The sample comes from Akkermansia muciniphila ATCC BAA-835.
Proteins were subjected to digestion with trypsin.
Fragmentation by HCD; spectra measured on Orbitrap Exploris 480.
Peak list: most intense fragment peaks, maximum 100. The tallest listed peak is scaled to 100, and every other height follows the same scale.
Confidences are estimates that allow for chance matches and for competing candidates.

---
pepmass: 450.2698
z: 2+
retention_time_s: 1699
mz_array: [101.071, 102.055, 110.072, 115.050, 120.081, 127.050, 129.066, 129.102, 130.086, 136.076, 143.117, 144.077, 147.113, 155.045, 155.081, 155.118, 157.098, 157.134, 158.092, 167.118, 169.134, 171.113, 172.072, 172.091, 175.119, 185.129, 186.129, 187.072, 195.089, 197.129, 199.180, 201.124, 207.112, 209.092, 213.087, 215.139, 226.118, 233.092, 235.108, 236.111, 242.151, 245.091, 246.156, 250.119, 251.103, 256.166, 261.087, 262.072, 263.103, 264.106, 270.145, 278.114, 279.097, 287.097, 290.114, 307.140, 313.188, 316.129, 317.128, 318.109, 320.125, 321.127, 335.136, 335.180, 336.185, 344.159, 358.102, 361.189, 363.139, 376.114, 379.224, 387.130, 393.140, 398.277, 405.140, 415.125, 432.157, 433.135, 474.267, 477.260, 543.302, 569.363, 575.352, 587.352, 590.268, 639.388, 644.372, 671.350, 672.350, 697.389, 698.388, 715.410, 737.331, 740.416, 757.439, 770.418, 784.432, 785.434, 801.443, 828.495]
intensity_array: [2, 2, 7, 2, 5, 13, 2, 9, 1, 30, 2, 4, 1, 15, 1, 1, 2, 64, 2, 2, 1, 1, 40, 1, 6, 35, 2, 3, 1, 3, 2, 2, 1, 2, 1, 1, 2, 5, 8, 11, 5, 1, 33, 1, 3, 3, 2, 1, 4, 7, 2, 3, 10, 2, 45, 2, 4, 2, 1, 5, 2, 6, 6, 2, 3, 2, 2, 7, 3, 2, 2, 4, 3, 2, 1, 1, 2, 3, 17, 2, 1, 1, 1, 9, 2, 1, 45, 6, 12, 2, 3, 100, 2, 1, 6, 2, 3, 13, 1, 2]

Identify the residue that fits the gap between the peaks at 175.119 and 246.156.
They sit 71.037 apart, and that matches alanine (A) (residue mass 71.037).

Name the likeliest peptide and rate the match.
ALAGLLDAR
Confidence: confident
Alternative assignments: none

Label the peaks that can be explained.
101.071 -> AG-CO internal | 129.066 -> AG internal | 143.117 -> GL-CO internal | 157.134 -> a2 | 158.092 -> y1-NH3 | 167.118 -> b2-H2O | 171.113 -> GL internal | 175.119 -> y1 | 185.129 -> b2 | 187.072 -> DA internal | 242.151 -> LAG internal | 246.156 -> y2 | 256.166 -> b3 | 313.188 -> b4 | 344.159 -> y3-NH3 | 474.267 -> y4 | 587.352 -> y5 | 644.372 -> y6 | 698.388 -> y7-NH3 | 715.410 -> y7 | 828.495 -> y8

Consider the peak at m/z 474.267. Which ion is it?
The ion y4 gives the peak at m/z 474.267; it corresponds to the last 4 residues (LDAR), charge 1+.

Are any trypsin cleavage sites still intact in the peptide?
Zero missed sites.

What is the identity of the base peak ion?
The ion y7 gives the peak at m/z 715.410; it corresponds to the last 7 residues (AGLLDAR), charge 1+.